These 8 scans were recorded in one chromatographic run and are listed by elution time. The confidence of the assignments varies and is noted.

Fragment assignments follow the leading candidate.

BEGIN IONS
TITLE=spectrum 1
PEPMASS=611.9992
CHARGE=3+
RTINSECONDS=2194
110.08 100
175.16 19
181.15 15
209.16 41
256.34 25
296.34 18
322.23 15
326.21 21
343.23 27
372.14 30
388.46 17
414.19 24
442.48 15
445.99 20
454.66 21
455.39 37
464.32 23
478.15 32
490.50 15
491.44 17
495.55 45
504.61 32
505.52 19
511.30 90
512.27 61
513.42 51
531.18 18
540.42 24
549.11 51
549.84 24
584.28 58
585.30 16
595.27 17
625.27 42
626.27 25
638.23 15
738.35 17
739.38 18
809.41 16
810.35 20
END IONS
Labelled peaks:
m/z 175.16: y1
m/z 343.23: y3
m/z 414.19: y4
m/z 511.30: y5
m/z 256.34: y5 2+
m/z 625.27: y6
m/z 738.35: y7
m/z 809.41: y8
m/z 322.23: b3
m/z 549.11: b10 2+
m/z 326.21: y3-NH3
m/z 454.66: y9 2+ or b8-H2O 2+
m/z 110.08: imm H
Suggested sequence: IAHQHHTTVALNPAPAR, confident, 99%
Precursor mass error: -0.0 ppm
Residues the ladder does not order: I1-H3, Q4-V9, P15-A16

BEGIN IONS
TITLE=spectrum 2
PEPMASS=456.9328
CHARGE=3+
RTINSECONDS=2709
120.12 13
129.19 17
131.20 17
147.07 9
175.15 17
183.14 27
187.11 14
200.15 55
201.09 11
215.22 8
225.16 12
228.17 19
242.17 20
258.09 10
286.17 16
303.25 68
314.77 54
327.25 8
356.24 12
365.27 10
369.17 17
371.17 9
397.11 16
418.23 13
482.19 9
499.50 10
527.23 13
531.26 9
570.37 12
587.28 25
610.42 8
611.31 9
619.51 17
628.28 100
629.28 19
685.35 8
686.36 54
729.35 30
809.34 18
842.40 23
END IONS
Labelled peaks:
m/z 175.15: y1
m/z 303.25: y2
m/z 418.23: y3
m/z 531.26: y4
m/z 729.35: y6
m/z 365.27: y6 2+
m/z 842.40: y7
m/z 242.17: b2
m/z 527.23: b5
m/z 286.17: y2-NH3
m/z 610.42: y5-H2O
m/z 611.31: y5-NH3
m/z 225.16: b2-NH3
m/z 314.77: y8 3+ or y5 2+
m/z 371.17: b3 or b7 2+
m/z 628.28: y5 or y11 2+
Suggested sequence: IQEGVLTPIDKR, confident, 99%
Precursor mass error: -0.5 ppm
Residues the ladder does not order: I1-Q2, E3-V5, T7-P8

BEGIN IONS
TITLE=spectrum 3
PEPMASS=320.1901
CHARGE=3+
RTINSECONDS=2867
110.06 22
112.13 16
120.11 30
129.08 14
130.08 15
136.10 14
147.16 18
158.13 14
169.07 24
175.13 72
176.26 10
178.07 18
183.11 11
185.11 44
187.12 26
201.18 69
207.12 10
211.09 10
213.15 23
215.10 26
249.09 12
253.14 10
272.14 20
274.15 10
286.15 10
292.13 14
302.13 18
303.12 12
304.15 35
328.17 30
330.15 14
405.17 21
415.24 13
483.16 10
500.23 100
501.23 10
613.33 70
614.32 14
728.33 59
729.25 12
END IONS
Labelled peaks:
m/z 175.13: y1
m/z 304.15: y2
m/z 405.17: y3
m/z 213.15: b2
m/z 158.13: y1-NH3
m/z 286.15: y2-H2O
m/z 185.11: a2
m/z 328.17: b3 or b6 2+
Suggested sequence: IVDLLTER, probable, 95%
Precursor mass error: -1.1 ppm
Residues the ladder does not order: I1-V2, D3-L5

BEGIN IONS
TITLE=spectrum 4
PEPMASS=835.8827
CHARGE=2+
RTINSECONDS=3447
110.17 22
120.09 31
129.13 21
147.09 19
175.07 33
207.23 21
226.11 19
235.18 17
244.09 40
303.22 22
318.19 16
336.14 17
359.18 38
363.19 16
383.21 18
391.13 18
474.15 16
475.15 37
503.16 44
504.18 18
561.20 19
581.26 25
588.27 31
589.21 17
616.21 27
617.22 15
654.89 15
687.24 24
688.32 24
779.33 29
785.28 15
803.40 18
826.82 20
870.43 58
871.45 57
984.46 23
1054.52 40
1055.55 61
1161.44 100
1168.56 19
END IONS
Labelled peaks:
m/z 359.18: y3
m/z 561.20: y5
m/z 1161.44: y11
m/z 581.26: y11 2+
m/z 175.07: b2
m/z 129.13: y1-H2O
m/z 244.09: b3-H2O
m/z 391.13: b4-H2O
m/z 147.09: y1 or a2
m/z 779.33: y7 or b8
m/z 826.82: precursor-H2O 2+
m/z 120.09: imm F
Suggested sequence: SSSFTPGDISMTTPDK, probable, 90%
Precursor mass error: +0.2 ppm
Residues the ladder does not order: S3-T5, P6-M11, P14-K16

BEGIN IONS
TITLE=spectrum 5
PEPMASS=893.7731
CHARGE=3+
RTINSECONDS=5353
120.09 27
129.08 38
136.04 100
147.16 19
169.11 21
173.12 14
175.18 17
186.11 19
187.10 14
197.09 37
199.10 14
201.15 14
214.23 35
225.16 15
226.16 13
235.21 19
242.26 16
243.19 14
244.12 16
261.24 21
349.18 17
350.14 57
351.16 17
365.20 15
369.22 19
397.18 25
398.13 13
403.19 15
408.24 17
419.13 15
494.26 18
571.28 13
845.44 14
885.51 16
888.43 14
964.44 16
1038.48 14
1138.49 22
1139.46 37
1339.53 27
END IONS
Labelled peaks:
m/z 147.16: y1
m/z 261.24: y2
m/z 408.24: y3
m/z 571.28: y4
m/z 242.26: b2
m/z 129.08: y1-H2O
m/z 244.12: y2-NH3
m/z 225.16: b2-NH3
m/z 964.44: b20-H2O 2+
m/z 214.23: a2
m/z 120.09: imm F
m/z 136.04: imm Y
Suggested sequence: QLNGADGSADLAKYIQAGATYYFNK, possible, 60%

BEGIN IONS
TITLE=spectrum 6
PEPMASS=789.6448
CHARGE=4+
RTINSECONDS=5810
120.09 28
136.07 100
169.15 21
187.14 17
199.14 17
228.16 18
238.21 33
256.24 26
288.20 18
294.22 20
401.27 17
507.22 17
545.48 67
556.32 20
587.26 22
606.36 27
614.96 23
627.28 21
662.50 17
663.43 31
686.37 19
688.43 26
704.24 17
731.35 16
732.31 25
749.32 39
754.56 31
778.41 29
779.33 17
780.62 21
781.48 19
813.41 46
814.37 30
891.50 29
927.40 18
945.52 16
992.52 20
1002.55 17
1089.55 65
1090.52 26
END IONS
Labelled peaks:
m/z 294.22: y2
m/z 507.22: y4
m/z 606.36: y5
m/z 663.43: y6
m/z 778.41: y7
m/z 891.50: y8
m/z 992.52: y9
m/z 1089.55: y10
m/z 545.48: y10 2+
m/z 754.56: y14 2+
m/z 749.32: b7
m/z 945.52: b9
m/z 1002.55: b10
m/z 731.35: b7-H2O
m/z 732.31: b7-NH3
m/z 927.40: b9-H2O
m/z 120.09: imm F
m/z 136.07: imm Y
m/z 779.33: y7 13C
m/z 1090.52: y10 13C
Suggested sequence: YGLETANPVGPDGTYLPGTYPTLDGVNVFK, probable, 90%
Precursor mass error: +0.1 ppm
Residues the ladder does not order: Y1-N7, P8-V9, P11-L16, P17-Y20, N27-V28, F29-K30

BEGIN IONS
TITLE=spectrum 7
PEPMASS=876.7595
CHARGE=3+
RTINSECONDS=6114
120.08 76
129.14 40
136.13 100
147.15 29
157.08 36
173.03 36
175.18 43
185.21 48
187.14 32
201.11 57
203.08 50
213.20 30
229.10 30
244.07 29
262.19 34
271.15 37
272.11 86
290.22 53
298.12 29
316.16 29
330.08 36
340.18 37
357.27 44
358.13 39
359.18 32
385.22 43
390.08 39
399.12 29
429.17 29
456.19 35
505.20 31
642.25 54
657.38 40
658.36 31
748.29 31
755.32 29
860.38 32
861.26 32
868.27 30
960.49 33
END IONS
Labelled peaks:
m/z 147.15: y1
m/z 262.19: y2
m/z 390.08: y4
m/z 505.20: y5
m/z 642.25: y6
m/z 755.32: y7
m/z 868.27: y8
m/z 203.08: b2
m/z 290.22: b3
m/z 129.14: y1-H2O
m/z 272.11: b3-H2O
m/z 385.22: b4-H2O
m/z 456.19: b5-H2O
m/z 244.07: y2-H2O or y5-H2O 2+
Suggested sequence: SDSLAAEEVLTLANWC[Carbamidomethyl]LLHDAGDK, probable, 90%
Precursor mass error: +1.1 ppm
Residues the ladder does not order: S1-D2, L4-C16, A21-G22

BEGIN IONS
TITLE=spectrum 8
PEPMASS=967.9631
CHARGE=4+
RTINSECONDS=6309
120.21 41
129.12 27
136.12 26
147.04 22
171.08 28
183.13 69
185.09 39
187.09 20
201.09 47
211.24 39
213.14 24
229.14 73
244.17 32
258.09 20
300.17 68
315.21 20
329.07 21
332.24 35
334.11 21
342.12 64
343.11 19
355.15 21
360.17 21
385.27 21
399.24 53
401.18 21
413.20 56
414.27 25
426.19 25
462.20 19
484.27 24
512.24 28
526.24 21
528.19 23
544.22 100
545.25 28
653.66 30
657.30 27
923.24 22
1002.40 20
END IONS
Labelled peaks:
m/z 147.04: y1
m/z 332.24: y3
m/z 544.22: y5
m/z 657.30: y6
m/z 329.07: y6 2+
m/z 653.66: y11 2+
m/z 923.24: y23 3+
m/z 229.14: b2
m/z 342.12: b3
m/z 413.20: b4
m/z 512.24: b5
m/z 258.09: y2-NH3
m/z 315.21: y3-NH3
m/z 526.24: y5-H2O
m/z 201.09: a2
m/z 484.27: a5
m/z 385.27: b8 2+ or a4
m/z 120.21: imm F
m/z 136.12: imm Y
m/z 545.25: y5 13C
Suggested sequence: IDIAVEGADAFFPEIDRDVFQVDYTM[Oxidation]THLPDGQK, probable, 90%
Precursor mass error: -1.8 ppm
Residues the ladder does not order: I1-D2, E6-F11, F12-D23, Y24-H28, P30-D31, G32-Q33

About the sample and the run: Species sampled: Salmonella phage SPN3US. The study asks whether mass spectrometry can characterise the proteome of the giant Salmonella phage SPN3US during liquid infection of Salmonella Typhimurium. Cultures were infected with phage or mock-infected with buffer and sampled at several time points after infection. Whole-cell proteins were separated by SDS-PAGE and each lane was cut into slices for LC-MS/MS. Recorded for this sample: material: cells; medium: M9CA medium with glucose. Enzyme: trypsin. Acquired on Orbitrap Fusion Lumos. Fragment masses are of low resolution, good to about 0.5 m/z.